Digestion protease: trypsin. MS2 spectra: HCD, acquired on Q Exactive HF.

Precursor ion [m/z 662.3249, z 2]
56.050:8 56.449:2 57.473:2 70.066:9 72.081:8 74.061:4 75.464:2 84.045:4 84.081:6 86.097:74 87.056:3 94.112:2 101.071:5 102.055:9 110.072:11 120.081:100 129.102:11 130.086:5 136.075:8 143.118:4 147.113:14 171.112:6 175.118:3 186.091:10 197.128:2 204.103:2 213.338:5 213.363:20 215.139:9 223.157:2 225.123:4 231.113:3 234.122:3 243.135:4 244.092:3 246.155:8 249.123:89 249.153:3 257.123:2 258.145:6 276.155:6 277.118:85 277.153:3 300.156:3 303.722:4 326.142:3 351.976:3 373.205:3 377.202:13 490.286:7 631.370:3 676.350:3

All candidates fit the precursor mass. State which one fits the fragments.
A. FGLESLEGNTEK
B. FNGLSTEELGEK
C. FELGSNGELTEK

C fits best. b and y ions that find a matching peak: 3 for A, 2 for B and 6 for C.

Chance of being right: 99%
Labelled peaks: y1 147.113, y2 276.155, y3 377.202, y4 490.286, y6 676.350, b2 277.118, y1-H2O 129.102, y1-NH3 130.086, y2-H2O 258.145, a2 249.123, internal LG-CO 143.118, internal LG 171.112, internal LT-H2O 197.128, internal LT 215.139, internal EL-H2O 225.123, internal EL 243.135, internal ELG 300.156, T immonium 74.061, E-H2O immonium 84.045, K-NH3 immonium 84.081, L/I immonium 86.097, N immonium 87.056, E immonium 102.055, F immonium 120.081